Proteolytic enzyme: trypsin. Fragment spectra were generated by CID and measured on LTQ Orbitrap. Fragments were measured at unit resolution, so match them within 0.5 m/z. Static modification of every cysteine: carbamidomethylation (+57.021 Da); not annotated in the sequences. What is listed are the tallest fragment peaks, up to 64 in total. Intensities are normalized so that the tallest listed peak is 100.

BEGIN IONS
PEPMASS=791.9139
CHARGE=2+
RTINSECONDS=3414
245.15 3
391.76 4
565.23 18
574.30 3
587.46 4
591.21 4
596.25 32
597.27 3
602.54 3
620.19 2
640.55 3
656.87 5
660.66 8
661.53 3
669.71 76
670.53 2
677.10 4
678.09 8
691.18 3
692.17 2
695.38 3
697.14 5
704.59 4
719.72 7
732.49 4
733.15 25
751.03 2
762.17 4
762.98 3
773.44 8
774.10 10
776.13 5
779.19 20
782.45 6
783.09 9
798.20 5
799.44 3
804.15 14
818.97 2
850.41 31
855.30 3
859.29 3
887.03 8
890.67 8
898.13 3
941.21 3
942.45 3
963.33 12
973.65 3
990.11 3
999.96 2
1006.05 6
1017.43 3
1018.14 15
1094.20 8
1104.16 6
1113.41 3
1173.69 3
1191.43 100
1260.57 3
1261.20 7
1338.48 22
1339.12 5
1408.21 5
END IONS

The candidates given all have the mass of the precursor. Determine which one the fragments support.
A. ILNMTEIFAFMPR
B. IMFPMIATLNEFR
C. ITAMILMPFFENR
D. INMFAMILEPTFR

IMFPMIATLNEFR, labeled B.

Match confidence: 99%
Matched peaks: 565.23 -> y4, 596.25 -> y10++, 620.19 -> b5, 660.66 -> y11-H2O++, 669.71 -> y11++, 678.09 -> y5, 733.15 -> b6, 762.17 -> y6-NH3, 779.19 -> y6, 804.15 -> b7, 850.41 -> y7, 963.33 -> y8, 1018.14 -> b9, 1094.20 -> y9, 1191.43 -> y10, 1338.48 -> y11